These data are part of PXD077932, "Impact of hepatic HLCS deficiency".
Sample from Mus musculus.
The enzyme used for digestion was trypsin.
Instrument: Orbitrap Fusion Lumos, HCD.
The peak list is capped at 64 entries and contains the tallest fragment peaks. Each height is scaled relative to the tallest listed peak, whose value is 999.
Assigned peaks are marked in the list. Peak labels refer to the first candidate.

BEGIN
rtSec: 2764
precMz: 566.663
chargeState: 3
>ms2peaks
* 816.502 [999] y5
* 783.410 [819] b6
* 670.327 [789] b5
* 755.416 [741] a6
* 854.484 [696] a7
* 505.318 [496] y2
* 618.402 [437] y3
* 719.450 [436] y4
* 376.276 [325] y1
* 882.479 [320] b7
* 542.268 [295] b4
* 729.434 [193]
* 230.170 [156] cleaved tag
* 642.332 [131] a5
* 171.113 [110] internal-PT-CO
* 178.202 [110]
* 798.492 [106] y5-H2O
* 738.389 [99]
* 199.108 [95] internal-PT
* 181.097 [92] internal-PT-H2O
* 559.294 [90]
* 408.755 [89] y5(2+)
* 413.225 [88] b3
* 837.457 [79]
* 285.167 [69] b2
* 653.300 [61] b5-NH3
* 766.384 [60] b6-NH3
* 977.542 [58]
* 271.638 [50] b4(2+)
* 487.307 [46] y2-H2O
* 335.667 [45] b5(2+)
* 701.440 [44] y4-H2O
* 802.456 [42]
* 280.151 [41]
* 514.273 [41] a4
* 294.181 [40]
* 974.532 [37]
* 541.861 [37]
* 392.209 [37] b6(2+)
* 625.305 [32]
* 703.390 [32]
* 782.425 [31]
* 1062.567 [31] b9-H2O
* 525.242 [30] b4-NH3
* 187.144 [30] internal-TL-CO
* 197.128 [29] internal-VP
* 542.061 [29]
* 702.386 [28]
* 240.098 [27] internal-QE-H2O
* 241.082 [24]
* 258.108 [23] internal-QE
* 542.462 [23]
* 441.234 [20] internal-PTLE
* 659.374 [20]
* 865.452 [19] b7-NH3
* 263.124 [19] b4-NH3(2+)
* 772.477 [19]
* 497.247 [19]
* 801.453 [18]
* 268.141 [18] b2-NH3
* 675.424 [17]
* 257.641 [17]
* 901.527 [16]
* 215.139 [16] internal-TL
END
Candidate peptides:
- RQQEQLVPTLEK(+229.16) | 0.99
Modifications: a TMT 6/10/11-plex tag on K12 | Elemental formula: C71[13C]4H129N20[15N]O23 | Calculated monoisotopic mass: 1696.9675 Da | Matched intensity: 87% | Bonds covered: 10 of 11 | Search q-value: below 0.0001 | Protein match: Fatty acid synthase (Fasn, P19096) | Position in protein: 1106-1117